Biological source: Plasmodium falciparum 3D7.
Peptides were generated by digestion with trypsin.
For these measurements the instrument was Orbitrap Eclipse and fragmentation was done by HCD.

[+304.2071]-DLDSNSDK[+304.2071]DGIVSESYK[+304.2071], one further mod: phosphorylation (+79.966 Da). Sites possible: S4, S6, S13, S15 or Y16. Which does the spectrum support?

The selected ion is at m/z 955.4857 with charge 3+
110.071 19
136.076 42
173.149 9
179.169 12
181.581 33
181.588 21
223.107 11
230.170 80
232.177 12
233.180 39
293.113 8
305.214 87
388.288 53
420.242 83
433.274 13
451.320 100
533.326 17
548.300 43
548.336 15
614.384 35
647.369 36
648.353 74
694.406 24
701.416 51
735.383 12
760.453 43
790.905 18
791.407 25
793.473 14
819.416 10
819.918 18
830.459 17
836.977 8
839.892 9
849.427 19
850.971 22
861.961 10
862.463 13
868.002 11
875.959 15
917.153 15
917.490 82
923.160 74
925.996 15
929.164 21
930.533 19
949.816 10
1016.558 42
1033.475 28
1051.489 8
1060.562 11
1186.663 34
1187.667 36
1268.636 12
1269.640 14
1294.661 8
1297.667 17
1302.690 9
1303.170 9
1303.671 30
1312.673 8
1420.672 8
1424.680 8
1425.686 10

Modification at S6 explains b4 at 735.383 and b5 at 849.427; modification at S4 does not. The assignment to S6 agrees with b9^2+ at 839.892, y5 at 917.490 and y8 at 1186.663, while the assignment to S13 does not. The assignment to S6 agrees with y3 at 701.416, y5 at 917.490 and y8 at 1186.663, while the assignment to S15 does not. Site = S6; peptide = [+304.2071]-DLDSNS[+79.9663]DK[+304.2071]DGIVSESYK[+304.2071].

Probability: 98%
Identified fragments: 136.076 is Y immonium, 305.214 is cleaved tag, 420.242 is b1, 451.320 is y1, 533.326 is b2, 548.336 is internal DK[+304.2071], 614.384 is y2, 648.353 is b3, 701.416 is y3, 735.383 is b4, 790.905 is b9-H3PO4^2+, 791.407 is b9-H3PO4^2+ iso1, 819.416 is b10-H3PO4^2+, 819.918 is b10-H3PO4^2+ iso1, 830.459 is y4, 839.892 is b9^2+, 849.427 is b5, 875.959 is b11-H3PO4^2+, 917.490 is y5, 949.816 is prec-NH3^3+, 1016.558 is y6, 1033.475 is b7-H3PO4, 1186.663 is y8, 1187.667 is y8 iso1